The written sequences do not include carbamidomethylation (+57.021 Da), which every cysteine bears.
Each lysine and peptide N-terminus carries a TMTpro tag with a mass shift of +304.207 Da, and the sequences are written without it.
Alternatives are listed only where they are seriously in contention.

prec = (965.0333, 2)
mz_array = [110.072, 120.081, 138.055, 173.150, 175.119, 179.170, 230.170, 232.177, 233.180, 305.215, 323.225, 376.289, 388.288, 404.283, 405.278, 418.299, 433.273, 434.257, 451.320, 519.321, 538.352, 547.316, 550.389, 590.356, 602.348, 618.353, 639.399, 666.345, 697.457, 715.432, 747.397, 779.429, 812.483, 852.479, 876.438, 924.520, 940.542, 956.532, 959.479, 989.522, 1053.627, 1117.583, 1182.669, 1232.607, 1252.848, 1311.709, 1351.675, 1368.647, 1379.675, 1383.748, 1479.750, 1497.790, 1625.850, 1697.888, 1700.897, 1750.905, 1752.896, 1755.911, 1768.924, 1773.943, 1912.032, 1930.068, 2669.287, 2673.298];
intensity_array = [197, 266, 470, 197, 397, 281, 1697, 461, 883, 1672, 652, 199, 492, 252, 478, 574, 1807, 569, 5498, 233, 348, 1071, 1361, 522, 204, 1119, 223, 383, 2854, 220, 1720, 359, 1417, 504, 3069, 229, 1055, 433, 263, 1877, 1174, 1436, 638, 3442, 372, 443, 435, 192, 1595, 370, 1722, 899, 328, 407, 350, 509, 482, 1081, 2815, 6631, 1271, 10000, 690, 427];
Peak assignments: immonium F 120.081; whole tag 305.215; a1 405.278; b1 433.273; y1 451.320; a2 519.321; b2 547.316; y2 550.389; a3 590.356; b3 618.353; y3 697.457; b4 747.397; y4 812.483; b5 876.438; y5 940.542; b6 989.522; y6 1053.627; b7 1117.583; y7 1182.669; b8 1232.607; y8 1311.709; a9 1351.675; b9 1379.675
Best match: QNAEELQDFVK
Confidence: almost certain
Other contenders: n/a
Modifications: only the fixed ones | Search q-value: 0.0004 | Observed mass: 1928.052 Da | Order not fixed by the main ion series: none

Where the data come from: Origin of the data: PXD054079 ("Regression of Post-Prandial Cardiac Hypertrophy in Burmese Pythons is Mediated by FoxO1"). Sample origin: Python bivittatus. Experimental condition: material: heart ventricle tissue; mixed: pooled feeding timepoints (TMT multiplex). Proteolysis was carried out with trypsin. Instrument = Q Exactive HF-X. Fragment peaks have been charge-reduced to 1+ wherever their charge could be determined.